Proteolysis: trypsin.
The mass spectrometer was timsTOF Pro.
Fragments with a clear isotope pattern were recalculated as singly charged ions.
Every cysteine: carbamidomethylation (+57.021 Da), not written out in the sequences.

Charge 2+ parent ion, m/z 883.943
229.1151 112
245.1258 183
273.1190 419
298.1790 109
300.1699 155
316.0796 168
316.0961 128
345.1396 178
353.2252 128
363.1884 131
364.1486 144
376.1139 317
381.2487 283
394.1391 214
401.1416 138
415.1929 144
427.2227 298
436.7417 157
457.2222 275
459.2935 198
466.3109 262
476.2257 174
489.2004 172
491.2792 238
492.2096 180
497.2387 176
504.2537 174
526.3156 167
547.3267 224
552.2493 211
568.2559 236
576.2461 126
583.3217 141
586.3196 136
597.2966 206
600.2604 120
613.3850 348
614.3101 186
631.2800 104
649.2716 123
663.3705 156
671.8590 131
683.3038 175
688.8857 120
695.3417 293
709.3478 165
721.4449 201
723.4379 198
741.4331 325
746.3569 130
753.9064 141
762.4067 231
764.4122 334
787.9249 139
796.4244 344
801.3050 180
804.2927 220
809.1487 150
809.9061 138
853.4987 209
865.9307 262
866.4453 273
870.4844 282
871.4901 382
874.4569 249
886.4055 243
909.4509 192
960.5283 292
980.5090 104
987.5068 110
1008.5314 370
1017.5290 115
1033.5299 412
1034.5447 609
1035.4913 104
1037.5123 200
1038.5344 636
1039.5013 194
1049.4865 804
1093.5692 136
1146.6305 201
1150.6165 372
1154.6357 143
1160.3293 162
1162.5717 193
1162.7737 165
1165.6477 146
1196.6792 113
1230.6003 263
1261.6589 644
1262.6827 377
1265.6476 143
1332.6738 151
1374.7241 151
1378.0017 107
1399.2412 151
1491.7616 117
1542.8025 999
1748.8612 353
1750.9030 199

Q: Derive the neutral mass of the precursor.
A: M = (m/z − 1.00728) × 2 = 1765.871 Da.

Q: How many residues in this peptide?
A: Residues: 14.

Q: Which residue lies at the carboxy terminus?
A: M, that is, methionine.

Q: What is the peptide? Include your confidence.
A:
  RPVLFQEYLDIDQM [0.99]

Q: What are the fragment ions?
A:
- 353.2252: b3
- 376.1139: y3-NH3
- 427.2227: b7-NH3^2
- 466.3109: b4
- 489.2004: y4-NH3
- 613.3850: b5
- 723.4379: b6-H2O
- 741.4331: b6
- 870.4844: b7
- 1033.5299: b8
- 1146.6305: b9
- 1261.6589: b10
- 1374.7241: b11

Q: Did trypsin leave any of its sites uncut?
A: No missed cleavages.

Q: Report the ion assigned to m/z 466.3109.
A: The ion observed at m/z 466.3109 is b4. It represents the first 4 residues (RPVL), charge 1+.

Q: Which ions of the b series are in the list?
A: b3, b4, b5, b6, b7, b8, b9, b10 and b11.

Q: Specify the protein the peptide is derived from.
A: Amine oxidase [copper-containing] 3 (AOC3, Q16853), residues 169 to 182.